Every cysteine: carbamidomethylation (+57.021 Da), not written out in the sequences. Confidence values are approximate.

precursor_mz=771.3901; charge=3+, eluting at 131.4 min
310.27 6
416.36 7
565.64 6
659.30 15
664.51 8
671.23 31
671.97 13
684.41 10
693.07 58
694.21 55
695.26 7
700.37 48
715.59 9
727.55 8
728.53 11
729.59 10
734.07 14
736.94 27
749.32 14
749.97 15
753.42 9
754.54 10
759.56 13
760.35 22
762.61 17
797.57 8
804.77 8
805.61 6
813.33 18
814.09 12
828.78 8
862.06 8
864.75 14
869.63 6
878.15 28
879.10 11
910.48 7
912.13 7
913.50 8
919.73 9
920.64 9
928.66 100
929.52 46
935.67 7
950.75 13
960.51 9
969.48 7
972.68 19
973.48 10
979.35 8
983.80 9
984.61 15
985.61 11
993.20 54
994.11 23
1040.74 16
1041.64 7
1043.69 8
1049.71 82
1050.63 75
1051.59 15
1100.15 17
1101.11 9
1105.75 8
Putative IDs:
- ITLETEQLGAQIMEDLHSQR	0.90
Chemical formula: C97H162N28O35S
Monoisotopic mass: 2311.1478 Da
Error: +0.3 ppm
Intensity explained: 37%
Bonds covered: 9 of 19
Measured neutral mass: 2311.148 Da
Order not fixed by the main ion series: A10-R20
Ions assigned:
- b3-H2O, 310.27
- y11 2+, 664.51
- y12 2+, 693.07
- y18 3+, 700.37
- y13 2+, 749.32
- y14 2+, 813.33
- y15 2+, 878.15
- b8-H2O, 910.48
- y16 2+, 928.66
- y17 2+, 993.20
- y18 2+, 1049.71
- y19 2+, 1100.15

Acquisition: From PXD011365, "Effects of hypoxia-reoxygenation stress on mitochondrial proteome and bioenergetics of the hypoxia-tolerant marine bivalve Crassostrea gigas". The sample is from Magallana gigas. Sample conditions: material: gill mitochondria; extract: phosphoprotein-enriched mitochondrial proteins. The protease here was trypsin. Fragmentation used: CID. MS2 resolution: low (0.5 m/z tolerance).